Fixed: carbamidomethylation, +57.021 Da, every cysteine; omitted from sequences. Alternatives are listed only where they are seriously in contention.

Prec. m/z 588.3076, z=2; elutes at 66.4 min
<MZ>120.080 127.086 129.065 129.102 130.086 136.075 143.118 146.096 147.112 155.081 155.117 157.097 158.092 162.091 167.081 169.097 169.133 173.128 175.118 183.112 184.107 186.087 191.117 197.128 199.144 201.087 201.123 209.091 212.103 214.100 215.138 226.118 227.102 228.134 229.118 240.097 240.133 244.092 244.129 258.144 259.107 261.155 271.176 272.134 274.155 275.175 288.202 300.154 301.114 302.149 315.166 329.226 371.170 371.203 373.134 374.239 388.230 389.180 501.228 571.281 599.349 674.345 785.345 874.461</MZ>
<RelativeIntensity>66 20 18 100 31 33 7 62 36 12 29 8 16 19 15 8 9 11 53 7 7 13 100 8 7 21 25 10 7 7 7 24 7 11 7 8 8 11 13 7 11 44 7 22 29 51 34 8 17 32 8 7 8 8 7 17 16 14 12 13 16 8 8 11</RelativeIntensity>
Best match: (+26.02)-FQSLNADINK - very likely, 90%
Modified residues: an acetaldehyde adduct on the N-terminus | Monoisotopic mass: 1174.5982 Da | Intensity explained: 40% | Backbone bonds with an ion: 6 of 9 | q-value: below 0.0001 | Neutral mass: 1174.601 Da | Order not fixed by the main ion series: F1-Q2, N5-D7
Identified fragments:
- 120.080: F immonium
- 129.102: y1-H2O
- 130.086: y1-NH3
- 146.096: a1
- 147.112: y1
- 244.129: y2-NH3
- 261.155: y2
- 274.155: a2
- 300.154: int. ADI
- 301.114: int. NAD
- 302.149: b2
- 315.166: int. SLN
- 371.170: b3-H2O
- 374.239: y3
- 389.180: b3
- 674.345: y6
- 785.345: b7-NH3
- 874.461: y8

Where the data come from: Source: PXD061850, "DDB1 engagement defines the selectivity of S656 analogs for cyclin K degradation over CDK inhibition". The sample was prepared from Homo sapiens. Sample conditions: strain: OCI-AML5; material: cells. Protease for the digest: trypsin. The measurements used Q Exactive HF as the mass spectrometer and HCD for fragmentation.